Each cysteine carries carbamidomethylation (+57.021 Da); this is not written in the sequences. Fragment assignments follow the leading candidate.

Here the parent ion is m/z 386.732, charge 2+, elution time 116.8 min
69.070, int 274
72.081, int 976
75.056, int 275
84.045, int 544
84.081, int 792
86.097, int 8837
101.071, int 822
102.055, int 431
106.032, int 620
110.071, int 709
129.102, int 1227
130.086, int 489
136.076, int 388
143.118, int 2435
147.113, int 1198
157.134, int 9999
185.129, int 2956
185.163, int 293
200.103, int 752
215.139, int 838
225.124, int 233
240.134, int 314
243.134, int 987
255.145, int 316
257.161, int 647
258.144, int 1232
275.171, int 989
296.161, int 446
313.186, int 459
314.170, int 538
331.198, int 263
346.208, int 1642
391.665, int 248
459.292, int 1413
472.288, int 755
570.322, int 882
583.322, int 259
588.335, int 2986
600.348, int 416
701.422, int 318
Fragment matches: 84.045 = imm E-H2O, 84.081 = imm K-NH3, 86.097 = imm L/I, 101.071 = imm Q, 102.055 = imm E, 129.102 = y1-H2O, 130.086 = y1-NH3, 147.113 = y1, 157.134 = a2, 185.129 = b2, 200.103 = AQ internal, 215.139 = LE-CO internal, 225.124 = LE-H2O internal, 243.134 = LE internal, 257.161 = y2-H2O, 258.144 = y2-NH3, 275.171 = y2, 296.161 = b3-H2O, 313.186 = LAQ internal, 314.170 = b3, 346.208 = y3, 459.292 = y4, 570.322 = y5-H2O, 588.335 = y5, 701.422 = y6
Match: ALELAQK - 99%
Molecular formula: C34H61N9O11; Bond coverage: 6 of 6; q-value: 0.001; From protein: Polyribonucleotide nucleotidyltransferase (pnp, O25812)

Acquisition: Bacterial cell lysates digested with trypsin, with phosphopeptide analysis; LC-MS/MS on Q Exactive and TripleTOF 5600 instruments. Sample details: organism: Helicobacter pylori. Proteins were subjected to digestion with trypsin.